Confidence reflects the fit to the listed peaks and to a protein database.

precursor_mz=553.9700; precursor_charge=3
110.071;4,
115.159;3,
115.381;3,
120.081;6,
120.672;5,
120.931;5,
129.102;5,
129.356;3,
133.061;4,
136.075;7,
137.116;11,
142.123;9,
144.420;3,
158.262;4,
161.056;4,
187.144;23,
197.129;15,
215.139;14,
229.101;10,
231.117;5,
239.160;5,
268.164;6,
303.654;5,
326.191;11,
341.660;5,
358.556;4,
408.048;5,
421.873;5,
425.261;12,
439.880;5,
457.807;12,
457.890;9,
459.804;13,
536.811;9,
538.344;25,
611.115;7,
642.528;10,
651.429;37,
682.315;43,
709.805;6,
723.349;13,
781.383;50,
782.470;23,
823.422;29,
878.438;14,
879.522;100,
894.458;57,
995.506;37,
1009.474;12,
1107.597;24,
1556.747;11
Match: VK[Label:13C(6)15N(2)]DTDDVPMILVGNK[Label:13C(6)15N(2)] 0.99
Monoisotopic mass: 1658.8884 Da
Share of listed intensity explained: 49%
Bond coverage: 7 of 14
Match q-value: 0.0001
Neutral mass: 1658.888 Da
Order not shown by the fragments: V1-D6, G13-K15
Peaks accounted for: 326.191 y3, 425.261 y4, 538.344 y5, 651.429 y6, 782.470 y7, 879.522 y8, 682.315 b6, 341.660 b6 2+, 781.383 b7, 878.438 b8, 1009.474 b9, 137.116 y1-H2O, 197.129 int. VP, 229.101 int. PM

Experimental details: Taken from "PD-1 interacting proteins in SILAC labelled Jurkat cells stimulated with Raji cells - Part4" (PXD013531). The sample derives from Homo sapiens. Sample conditions: strain: Jurkat T cells with heavy-labelled Raji B cells; material: PD-1-OST affinity-purified complexes from cell lysate; extract: Strep-Tactin affinity purification. Cleaved with trypsin. Instrument = Orbitrap Fusion Lumos. Peaks come from MaxQuant's processed lists, in which most multiply charged fragments are given as 1+.